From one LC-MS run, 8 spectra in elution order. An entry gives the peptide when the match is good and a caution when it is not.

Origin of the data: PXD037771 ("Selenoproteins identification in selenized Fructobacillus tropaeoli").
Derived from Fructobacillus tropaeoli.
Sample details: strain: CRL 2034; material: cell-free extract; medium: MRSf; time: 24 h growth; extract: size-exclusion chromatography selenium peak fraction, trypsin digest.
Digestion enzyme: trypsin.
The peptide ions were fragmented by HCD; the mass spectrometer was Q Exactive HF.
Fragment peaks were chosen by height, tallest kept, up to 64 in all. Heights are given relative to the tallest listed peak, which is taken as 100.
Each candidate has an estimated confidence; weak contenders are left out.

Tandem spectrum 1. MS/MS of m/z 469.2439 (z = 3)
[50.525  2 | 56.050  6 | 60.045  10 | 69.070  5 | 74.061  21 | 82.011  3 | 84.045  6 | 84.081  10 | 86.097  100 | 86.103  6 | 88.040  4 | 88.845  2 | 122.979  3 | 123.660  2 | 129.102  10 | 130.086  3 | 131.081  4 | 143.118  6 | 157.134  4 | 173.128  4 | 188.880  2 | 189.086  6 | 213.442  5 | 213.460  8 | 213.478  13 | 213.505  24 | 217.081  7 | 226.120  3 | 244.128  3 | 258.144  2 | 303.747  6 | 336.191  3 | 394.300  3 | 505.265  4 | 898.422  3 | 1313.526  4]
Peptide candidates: unidentified

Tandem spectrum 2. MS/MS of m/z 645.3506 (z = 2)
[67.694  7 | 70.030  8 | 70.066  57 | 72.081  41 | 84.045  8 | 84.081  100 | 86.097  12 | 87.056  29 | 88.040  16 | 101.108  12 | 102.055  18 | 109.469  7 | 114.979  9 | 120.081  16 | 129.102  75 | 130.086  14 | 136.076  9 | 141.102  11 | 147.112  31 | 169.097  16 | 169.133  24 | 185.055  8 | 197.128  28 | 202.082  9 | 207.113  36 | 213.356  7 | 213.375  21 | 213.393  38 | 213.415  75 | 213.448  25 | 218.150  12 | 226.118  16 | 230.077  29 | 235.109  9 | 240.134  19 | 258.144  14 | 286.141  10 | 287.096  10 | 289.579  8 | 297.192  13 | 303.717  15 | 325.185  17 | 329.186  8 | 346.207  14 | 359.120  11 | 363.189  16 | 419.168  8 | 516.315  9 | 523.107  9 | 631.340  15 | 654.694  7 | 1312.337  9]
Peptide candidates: none found

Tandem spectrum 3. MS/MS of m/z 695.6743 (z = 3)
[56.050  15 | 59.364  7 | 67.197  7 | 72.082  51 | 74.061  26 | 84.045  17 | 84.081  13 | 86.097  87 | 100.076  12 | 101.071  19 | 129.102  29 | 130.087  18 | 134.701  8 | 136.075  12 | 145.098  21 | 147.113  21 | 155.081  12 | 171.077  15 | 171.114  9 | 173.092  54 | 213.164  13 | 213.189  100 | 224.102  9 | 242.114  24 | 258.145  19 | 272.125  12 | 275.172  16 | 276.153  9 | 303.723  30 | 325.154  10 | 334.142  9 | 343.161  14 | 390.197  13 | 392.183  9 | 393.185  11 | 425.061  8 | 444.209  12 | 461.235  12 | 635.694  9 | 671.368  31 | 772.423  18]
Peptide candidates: no confident match

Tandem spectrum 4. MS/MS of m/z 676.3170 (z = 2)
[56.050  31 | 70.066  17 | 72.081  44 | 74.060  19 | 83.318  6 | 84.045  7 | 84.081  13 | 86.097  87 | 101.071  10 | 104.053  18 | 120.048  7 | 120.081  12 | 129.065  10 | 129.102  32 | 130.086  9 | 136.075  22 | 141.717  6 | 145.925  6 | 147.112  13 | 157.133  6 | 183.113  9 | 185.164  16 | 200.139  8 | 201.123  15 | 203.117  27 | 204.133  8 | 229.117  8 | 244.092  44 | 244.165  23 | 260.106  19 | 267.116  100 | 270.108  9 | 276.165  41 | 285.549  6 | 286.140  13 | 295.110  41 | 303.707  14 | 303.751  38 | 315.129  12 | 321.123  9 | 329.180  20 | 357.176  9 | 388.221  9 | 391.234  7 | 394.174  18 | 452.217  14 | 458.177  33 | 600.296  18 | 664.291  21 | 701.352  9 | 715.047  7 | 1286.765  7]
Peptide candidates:
* AGDLASFNNADTR [outside chance]
What each peak is:
ion	m/z
y2 +TR	276.165
b2 +AG	129.065
b3 +D	244.092
b4 +L	357.176
a2	101.071
a4	329.180
GDL internal	286.140
immonium T	74.060
immonium L/I	86.097
immonium F	120.081

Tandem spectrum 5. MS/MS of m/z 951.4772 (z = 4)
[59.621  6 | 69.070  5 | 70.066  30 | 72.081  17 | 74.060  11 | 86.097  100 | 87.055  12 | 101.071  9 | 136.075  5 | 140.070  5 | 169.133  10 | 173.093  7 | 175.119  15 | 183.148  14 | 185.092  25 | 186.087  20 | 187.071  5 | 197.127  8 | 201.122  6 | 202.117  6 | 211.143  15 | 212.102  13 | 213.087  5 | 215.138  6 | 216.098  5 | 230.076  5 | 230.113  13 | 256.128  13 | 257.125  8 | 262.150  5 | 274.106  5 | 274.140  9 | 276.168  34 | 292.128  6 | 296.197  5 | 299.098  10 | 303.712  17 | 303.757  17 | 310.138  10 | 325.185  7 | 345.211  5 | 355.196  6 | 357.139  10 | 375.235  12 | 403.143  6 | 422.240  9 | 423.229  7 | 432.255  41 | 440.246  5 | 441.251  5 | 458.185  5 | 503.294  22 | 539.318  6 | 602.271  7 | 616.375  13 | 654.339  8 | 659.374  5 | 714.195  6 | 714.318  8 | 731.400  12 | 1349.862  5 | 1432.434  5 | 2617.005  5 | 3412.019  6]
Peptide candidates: unassigned

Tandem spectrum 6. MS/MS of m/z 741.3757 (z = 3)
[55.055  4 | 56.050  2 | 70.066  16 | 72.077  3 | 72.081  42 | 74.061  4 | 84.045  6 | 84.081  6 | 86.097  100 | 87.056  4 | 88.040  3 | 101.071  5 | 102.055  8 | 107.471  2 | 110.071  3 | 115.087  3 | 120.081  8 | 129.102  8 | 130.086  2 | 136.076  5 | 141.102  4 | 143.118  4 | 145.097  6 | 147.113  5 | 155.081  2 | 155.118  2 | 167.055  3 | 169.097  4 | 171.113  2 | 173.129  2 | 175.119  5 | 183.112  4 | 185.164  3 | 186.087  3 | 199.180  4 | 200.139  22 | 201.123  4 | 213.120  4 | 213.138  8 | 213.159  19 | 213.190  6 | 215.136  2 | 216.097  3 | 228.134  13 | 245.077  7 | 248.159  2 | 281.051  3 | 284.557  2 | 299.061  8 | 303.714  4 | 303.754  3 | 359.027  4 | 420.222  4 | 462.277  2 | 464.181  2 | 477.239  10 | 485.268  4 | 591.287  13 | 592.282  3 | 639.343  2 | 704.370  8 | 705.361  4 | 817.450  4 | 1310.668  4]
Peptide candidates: no reliable match

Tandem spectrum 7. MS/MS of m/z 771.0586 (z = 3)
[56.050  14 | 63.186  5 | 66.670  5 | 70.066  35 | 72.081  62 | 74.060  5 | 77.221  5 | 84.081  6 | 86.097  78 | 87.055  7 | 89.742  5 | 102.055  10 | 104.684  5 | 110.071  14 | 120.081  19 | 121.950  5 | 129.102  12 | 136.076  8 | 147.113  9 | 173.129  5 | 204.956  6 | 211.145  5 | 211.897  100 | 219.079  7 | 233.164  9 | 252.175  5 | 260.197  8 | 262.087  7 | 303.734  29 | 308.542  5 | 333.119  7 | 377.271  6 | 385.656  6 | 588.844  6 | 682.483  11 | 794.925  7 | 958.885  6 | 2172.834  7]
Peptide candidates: unidentified

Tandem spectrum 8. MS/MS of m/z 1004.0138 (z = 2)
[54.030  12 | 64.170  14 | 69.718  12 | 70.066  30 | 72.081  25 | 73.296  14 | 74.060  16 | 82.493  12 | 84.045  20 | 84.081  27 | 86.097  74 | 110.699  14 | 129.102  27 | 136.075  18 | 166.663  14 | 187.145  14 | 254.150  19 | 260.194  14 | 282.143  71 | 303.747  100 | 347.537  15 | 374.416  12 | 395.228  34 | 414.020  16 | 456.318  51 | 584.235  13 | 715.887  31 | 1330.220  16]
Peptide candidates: unidentified